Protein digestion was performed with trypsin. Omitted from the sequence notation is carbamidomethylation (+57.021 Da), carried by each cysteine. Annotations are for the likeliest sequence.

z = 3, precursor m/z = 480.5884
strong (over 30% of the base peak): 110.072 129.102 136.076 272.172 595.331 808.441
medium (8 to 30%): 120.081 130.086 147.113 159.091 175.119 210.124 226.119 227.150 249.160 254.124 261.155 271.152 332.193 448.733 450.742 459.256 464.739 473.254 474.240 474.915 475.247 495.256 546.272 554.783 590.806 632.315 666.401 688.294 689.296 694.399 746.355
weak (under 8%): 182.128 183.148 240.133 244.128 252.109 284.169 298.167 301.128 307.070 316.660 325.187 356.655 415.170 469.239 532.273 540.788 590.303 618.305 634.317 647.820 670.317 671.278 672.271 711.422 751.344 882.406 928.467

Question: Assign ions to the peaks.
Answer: 110.072 imm H, 129.102 y(1)-H2O, 130.086 y(1)-NH3, 136.076 imm Y, 147.113 y(1), 244.128 y(2)-NH3, 252.109 NH internal, 254.124 b(2)-NH3, 261.155 y(2), 271.152 b(2), 298.167 b(5)²⁺, 301.128 HY internal, 316.660 y(5)²⁺, 325.187 PIN internal, 332.193 y(3), 415.170 NHY internal, 464.739 b(8)-NH3²⁺, 473.254 b(8)²⁺, 474.915 parent-NH3³⁺, 475.247 parent-NH3³⁺+i, 495.256 y(4), 546.272 b(9)-NH3²⁺, 554.783 b(9)²⁺, 590.303 b(10)²⁺, 590.806 b(10)²⁺+i, 595.331 b(5), 632.315 y(5), 666.401 a(6), 694.399 b(6), 746.355 y(6), 808.441 b(7), 928.467 b(8)-NH3

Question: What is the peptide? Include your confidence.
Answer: NRPINVNHYANK, 0.99

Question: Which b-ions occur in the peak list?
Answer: b2, b5, b6, b7, b8, b9 and b10.

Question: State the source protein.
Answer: Ninjurin-1 (Ninj1, O70131), residues 33 to 44.